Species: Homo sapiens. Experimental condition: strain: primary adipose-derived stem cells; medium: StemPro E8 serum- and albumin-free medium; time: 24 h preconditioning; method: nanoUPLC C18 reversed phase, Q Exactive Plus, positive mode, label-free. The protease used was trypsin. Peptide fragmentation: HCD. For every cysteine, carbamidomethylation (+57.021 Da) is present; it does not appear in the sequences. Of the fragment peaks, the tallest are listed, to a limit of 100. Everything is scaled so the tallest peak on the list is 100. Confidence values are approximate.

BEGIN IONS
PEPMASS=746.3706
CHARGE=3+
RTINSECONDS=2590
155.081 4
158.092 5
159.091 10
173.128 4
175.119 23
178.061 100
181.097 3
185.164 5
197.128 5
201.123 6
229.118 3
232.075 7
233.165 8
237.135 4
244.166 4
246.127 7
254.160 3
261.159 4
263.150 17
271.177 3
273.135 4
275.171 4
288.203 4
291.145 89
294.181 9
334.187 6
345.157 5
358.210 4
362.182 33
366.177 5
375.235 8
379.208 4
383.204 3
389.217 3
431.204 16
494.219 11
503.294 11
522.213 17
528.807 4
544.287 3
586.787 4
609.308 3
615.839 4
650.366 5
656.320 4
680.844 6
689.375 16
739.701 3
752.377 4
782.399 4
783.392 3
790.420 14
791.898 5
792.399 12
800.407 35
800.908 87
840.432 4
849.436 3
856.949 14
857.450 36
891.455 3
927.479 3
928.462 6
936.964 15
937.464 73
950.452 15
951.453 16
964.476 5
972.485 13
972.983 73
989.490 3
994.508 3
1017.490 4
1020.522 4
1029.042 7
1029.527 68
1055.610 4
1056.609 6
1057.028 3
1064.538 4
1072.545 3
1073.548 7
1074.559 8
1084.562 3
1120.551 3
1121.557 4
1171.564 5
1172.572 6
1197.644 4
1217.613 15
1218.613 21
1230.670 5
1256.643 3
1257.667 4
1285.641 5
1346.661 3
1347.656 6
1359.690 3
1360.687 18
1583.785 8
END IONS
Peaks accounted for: 800.41 y13^2; 175.12 y1; 1218.61 y10 13C; 689.38 y5; 951.45 y7 13C; 950.45 y7; 1217.61 y10; 936.96 y15^2; 790.42 y6; 856.95 y14^2; 972.49 y16^2; 503.29 y4; 159.09 imm(W); 375.24 y3; 791.90 y13-NH3^2; 158.09 y1-NH3; 345.16 int(LAC); 650.37 int(PREPGL); 1121.56 y9 13C; 288.20 y2; 358.21 y3-NH3; 1120.55 y9; 271.18 y2-NH3; 1346.66 y11; 891.46 b7; 383.20 int(PRE); 609.31 y10^2
Top candidate: (carb)-HLACLPREPGLCTWQSLR - 0.99
Mods: carbamylation on the N-terminus; Elemental formula: C96H153N31O27S2; Monoisotopic mass: 2236.0994 Da; Precursor error: -4.2 ppm; Taxon: Homo sapiens